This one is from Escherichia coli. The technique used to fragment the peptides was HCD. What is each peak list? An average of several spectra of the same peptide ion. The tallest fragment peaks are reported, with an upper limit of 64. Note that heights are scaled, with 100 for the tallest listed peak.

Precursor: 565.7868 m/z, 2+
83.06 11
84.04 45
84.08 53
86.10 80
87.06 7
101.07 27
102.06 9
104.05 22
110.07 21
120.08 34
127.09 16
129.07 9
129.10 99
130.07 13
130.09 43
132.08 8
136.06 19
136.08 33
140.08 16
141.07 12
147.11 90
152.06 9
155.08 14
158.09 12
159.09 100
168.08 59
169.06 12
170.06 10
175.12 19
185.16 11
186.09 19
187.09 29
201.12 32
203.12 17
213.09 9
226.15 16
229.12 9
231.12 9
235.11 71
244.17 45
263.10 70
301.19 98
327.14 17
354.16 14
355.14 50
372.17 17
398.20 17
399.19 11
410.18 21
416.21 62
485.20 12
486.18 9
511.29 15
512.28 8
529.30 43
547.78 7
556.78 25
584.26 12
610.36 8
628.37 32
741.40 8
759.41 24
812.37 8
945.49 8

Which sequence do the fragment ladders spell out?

Given a precursor m/z of 565.7868 and a charge of 2+, the neutral mass equals 1129.559 Da.

y ladder, read from the C-terminal end, beginning with water plus a proton (19.018):
y1 147.11: +128.09 = K
y2 244.17: +97.06 = P
y3 301.19: +57.02 = G
y4 416.21: +115.02 = tentatively D
y5 529.30: +113.09 = L/I
y6 628.37: +99.07 = V
y7 759.41: +131.04 = M
y8 945.49: +186.08 = W
MH+ exceeds the last y ion by 185.08, corresponding to a gap that may be A + N, or G + Q (this step gives no order)

b-ion series, N-terminus onward, starting at 1.007 (a proton):
b2 186.09: +185.08 = a gap that may be A + N, or G + Q (this step gives no order)
b3 372.17: +186.08 = W

Result: (185.08 Da)WMVL(115.02 Da)GPK, incomplete where a mass is shown. L = Leu or Ile.

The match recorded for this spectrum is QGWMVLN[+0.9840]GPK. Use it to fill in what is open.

The gap of 185.08 is QG, calculated 185.080.
The gap of 115.02 is N[+0.9840], calculated 115.027.
Its calculated mass is 1129.559 Da, and the precursor gives 1129.559.

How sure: secure, 99%
Peak assignments: 84.04 = imm. Q-NH3, 84.08 = imm. K-NH3, 86.10 = imm. L/I, 101.07 = a1, 104.05 = imm. M, 127.09 = int(GP-CO), 129.10 = y1-H2O, 130.09 = y1-NH3, 147.11 = y1, 155.08 = int(GP), 158.09 = a2, 159.09 = imm. W, 168.08 = b2-H2O, 169.06 = b2-NH3, 186.09 = b2, 201.12 = int(LN[+0.9840]-CO), 203.12 = int(MV-CO), 226.15 = y2-H2O, 229.12 = int(LN[+0.9840]), 231.12 = int(MV), 244.17 = y2, 301.19 = y3, 354.16 = b3-H2O, 355.14 = b3-NH3, 372.17 = b3, 398.20 = y4-H2O, 399.19 = y4-NH3, 416.21 = y4, 485.20 = b4-H2O, 486.18 = b4-NH3, 529.30 = y5, 556.78 = precursor-H2O(2+), 584.26 = b5-H2O, 628.37 = y6, 759.41 = y7, 812.37 = b7-H2O, 945.49 = y8